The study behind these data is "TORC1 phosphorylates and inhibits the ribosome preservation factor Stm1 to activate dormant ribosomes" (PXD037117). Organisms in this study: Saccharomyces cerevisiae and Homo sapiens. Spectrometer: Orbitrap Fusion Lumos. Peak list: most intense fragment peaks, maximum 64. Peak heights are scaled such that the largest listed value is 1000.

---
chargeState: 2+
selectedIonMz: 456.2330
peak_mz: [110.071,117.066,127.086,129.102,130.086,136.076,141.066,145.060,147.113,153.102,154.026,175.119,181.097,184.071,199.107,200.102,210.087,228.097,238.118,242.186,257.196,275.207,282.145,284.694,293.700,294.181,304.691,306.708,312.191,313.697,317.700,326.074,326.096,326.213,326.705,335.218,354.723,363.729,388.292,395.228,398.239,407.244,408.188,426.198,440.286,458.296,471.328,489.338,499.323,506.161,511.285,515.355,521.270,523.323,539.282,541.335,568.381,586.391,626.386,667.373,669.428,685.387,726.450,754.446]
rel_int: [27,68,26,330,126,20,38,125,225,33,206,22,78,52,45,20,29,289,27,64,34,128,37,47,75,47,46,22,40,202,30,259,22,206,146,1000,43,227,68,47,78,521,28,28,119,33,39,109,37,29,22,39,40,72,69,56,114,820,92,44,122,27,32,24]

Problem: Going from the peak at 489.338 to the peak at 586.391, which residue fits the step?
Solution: With a residue mass of 97.053, proline (P) matches the gap of 97.053.

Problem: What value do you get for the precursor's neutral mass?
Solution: 910.451 Da, found by subtracting 1.00728 from the m/z and multiplying the difference by 2.

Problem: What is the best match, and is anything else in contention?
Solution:
1. SGT[Phospho]PTLKK (99%)

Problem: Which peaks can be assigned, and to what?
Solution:
117.066	a2
129.102	y1-H2O
130.086	y1-NH3
145.060	b2
147.113	y1
181.097	int PT-H2O
199.107	int PT
228.097	b3-H3PO4
242.186	int LK
257.196	y2-H2O
275.207	y2
284.694	y5-H2O++
293.700	y5++
294.181	int PTL-H2O
312.191	int PTL
326.074	b3
335.218	y6-H3PO4++
363.729	y7-H3PO4++
388.292	y3
407.244	precursor-H3PO4++
426.198	b5-H3PO4
440.286	int PTLK
471.328	y4-H2O
489.338	y4
506.161	b5-H2O
539.282	b6-H3PO4
568.381	y5-H2O
586.391	y5
667.373	b7-H3PO4
669.428	y6-H3PO4
726.450	y7-H3PO4

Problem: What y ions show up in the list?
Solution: y1, y2, y3, y4 and y5.